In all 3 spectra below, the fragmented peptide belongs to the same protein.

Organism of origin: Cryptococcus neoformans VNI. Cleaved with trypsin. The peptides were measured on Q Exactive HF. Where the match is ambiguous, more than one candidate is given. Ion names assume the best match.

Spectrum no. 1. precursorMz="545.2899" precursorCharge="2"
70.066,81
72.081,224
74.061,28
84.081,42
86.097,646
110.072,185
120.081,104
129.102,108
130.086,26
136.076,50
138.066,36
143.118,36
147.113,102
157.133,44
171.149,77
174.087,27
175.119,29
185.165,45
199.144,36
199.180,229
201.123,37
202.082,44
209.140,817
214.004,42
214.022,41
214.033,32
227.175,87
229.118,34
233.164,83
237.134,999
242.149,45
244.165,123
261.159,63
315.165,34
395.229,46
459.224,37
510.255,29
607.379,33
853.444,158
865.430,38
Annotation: y1 +K at 147.113, y3 +FT at 395.229, y4 +D at 510.255, y7 +PFV at 853.444, b2 +HV at 237.134, y1-18 at 129.102, y1-17 at 130.086, a2 at 209.140, int PFVD at 459.224, imm. P at 70.066, imm. V at 72.081, imm. T at 74.061, imm. K-17 at 84.081, imm. H at 110.072, imm. F at 120.081
Candidate peptides:
* HVPFVDFTK - very strong

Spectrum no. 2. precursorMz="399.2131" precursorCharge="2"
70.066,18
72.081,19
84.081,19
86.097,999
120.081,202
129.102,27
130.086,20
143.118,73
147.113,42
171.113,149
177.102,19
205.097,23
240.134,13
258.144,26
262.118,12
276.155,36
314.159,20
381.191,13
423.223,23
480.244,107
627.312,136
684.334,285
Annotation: y1 +K at 147.113, y2 +E at 276.155, y3 +F at 423.223, y4 +G at 480.244, y5 +F at 627.312, y5^2+ at 314.159, y6 +G at 684.334, b2 +LG at 171.113, y1-18 at 129.102, y1-17 at 130.086, y2-18 at 258.144, a2 at 143.118, int GF-28 at 177.102, int GF at 205.097, int GFG at 262.118, imm. K-17 at 84.081, imm. L/I at 86.097, imm. F at 120.081
Candidate peptides:
* LGFGFEK - very strong

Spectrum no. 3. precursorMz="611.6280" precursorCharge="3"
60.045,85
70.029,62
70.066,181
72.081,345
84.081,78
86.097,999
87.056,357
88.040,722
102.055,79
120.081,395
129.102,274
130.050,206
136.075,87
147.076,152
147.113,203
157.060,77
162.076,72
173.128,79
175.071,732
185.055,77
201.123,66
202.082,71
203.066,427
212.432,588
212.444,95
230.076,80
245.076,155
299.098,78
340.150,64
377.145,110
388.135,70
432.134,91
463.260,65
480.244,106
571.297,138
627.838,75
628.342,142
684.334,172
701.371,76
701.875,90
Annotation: y1 +K at 147.113, y4 +GFE at 480.244, y6 +GF at 684.334, y8^2+ +KL at 463.260, y10^2+ +TD at 571.297, y11^2+ +L at 627.838, y12^2+ +F at 701.371, b2 +DS at 203.066, b4 +ND at 432.134, y1-18 at 129.102, b2-18 at 185.055, b3-18 at 299.098, a1 at 88.040, a2 at 175.071, int SN at 202.082, int ND at 230.076, int NDF at 377.145, imm. S at 60.045, imm. K-17 at 84.081, imm. L/I at 86.097, imm. N at 87.056, imm. E at 102.055, imm. F at 120.081, y12^2+ M+1 at 701.875
Candidate peptides:
* DSNDFLTDKLGFGFEK - very strong

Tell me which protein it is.
Phosphoserine phosphatase (CNAG_07740, J9VQI2).

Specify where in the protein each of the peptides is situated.
DSNDFLTDKLGFGFEK (36-51), LGFGFEK (45-51), HVPFVDFTK (231-239).

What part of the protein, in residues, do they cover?
Sequence coverage is 10% (25 of 263 residues).